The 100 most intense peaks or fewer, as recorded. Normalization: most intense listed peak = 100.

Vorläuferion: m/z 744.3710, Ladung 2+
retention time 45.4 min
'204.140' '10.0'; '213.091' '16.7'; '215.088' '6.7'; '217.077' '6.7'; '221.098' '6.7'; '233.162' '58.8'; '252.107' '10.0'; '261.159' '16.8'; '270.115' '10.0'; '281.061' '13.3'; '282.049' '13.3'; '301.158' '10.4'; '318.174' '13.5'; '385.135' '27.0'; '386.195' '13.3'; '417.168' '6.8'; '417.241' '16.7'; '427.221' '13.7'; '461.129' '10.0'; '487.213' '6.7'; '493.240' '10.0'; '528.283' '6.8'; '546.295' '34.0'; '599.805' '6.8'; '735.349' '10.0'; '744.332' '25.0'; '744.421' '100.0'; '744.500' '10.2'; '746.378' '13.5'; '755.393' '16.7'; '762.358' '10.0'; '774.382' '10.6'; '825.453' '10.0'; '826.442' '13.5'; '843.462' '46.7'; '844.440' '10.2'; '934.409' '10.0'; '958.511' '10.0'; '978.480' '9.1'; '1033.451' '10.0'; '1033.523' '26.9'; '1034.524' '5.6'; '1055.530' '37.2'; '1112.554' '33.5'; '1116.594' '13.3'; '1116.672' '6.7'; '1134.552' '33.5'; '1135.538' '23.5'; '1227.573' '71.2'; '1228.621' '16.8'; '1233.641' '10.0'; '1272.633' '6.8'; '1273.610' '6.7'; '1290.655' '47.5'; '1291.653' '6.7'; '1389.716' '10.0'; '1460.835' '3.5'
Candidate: FIDGPDPTVEVNGK
Estimated probability: 99%
Not ruled out: none found
Chemical formula: C66H102N16O23
Calculated monoisotopic mass: 1486.7304 Da
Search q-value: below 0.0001
Neutral mass: 1486.727 Da
Assigned peaks: 233.162: a2, 261.159: b2, 318.174: y3, 385.135: internal DGPD, 417.241: y4, 528.283: y5-H2O, 546.295: y5, 735.349: precursor-H2O 2+, 825.453: y8-H2O, 826.442: y8-NH3, 843.462: y8, 1055.530: y10, 1112.554: y11, 1227.573: y12

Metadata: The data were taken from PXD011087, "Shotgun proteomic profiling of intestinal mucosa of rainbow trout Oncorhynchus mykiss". This sample is of Oncorhynchus mykiss origin. Conditions of this sample: material: posterior intestinal mucosa; treatment: Yersinia ruckeri biotype 1 (CSF007-82) bath exposure; time: 3 days post exposure; extract: FASP tryptic digest. Protease for the digest: trypsin. Instrument for these spectra: TripleTOF 5600.